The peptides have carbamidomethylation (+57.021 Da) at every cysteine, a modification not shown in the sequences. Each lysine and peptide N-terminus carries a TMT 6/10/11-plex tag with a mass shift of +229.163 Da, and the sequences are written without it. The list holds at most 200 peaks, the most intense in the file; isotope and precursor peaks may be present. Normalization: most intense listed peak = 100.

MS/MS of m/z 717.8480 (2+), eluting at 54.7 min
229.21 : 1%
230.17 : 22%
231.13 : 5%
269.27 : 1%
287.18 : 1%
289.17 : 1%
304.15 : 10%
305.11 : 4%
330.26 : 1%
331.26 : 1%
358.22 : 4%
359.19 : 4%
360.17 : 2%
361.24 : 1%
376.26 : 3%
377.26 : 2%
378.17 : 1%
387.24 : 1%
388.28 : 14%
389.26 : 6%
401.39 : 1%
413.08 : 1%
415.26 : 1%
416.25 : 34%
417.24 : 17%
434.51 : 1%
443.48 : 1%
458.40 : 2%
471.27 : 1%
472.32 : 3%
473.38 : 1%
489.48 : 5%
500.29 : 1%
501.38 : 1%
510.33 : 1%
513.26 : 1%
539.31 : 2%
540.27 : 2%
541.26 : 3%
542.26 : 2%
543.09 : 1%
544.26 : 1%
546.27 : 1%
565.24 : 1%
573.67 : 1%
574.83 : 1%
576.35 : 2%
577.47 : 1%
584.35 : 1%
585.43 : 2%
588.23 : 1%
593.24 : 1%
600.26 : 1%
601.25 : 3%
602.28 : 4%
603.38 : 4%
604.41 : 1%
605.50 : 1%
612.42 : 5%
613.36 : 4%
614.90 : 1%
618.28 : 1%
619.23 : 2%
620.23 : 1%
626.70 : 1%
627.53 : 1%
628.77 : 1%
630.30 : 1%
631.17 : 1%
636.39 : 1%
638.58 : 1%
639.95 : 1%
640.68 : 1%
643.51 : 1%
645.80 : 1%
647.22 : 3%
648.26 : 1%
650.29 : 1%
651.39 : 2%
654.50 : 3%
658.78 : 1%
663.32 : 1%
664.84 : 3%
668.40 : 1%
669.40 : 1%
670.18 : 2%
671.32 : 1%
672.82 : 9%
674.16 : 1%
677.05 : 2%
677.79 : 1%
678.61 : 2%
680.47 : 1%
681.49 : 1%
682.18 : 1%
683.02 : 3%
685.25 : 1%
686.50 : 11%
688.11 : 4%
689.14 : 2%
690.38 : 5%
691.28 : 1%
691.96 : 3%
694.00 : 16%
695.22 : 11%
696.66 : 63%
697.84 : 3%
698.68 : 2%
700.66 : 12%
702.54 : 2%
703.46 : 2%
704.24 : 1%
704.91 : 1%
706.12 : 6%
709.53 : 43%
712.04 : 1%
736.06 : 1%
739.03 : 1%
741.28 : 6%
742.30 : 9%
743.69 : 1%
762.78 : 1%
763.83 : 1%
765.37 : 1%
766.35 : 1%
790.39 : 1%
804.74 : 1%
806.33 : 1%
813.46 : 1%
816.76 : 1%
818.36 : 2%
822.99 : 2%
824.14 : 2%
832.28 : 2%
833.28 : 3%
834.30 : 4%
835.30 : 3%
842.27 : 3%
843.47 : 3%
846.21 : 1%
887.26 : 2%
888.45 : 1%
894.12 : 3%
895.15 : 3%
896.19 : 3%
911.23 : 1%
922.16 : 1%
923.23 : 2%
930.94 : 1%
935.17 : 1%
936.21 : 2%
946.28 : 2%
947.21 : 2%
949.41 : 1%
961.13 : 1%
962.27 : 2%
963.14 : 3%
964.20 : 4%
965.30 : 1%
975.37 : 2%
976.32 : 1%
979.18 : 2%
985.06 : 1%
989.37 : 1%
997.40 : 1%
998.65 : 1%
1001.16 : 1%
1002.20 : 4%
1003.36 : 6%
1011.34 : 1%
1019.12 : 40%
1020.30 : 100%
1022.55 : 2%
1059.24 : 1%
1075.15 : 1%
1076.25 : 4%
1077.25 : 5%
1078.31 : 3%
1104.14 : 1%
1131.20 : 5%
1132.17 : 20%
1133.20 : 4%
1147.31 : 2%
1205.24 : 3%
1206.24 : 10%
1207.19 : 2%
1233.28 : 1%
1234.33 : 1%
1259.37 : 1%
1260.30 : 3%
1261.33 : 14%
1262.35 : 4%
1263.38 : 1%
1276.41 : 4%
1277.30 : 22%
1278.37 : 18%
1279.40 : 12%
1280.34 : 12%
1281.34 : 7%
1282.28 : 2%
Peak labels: y_2 = 304.15; a_1 = 388.28; b_1 = 416.25; b_3 = 612.42; y_5 = 694.00; b_4 = 741.28; b_5 = 842.27; y_8 = 1019.12
Ranked matches:
#1 WPVETCEER: fairly confident
Precursor mass error: +0.2 ppm | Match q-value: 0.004 | Source protein: Neuronal pentraxin-2 (NPTX2, P47972) | Residues: 419-427 | Protein's organism: Homo sapiens | Neutral mass: 1433.681 Da

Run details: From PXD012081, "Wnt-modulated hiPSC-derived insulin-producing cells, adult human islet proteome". The sample originates from Homo sapiens. Conditions of this sample: run type: fraction series; material: hiPSC-derived pancreatic endocrine cells and adult pancreatic islets (mixed in TMT pool); extract: basic pH reversed-phase peptide fraction. Peptides were generated by digestion with trypsin. The spectra come from Orbitrap Fusion, and fragmentation was by CID. Expect fragment mass errors of up to 0.5 m/z.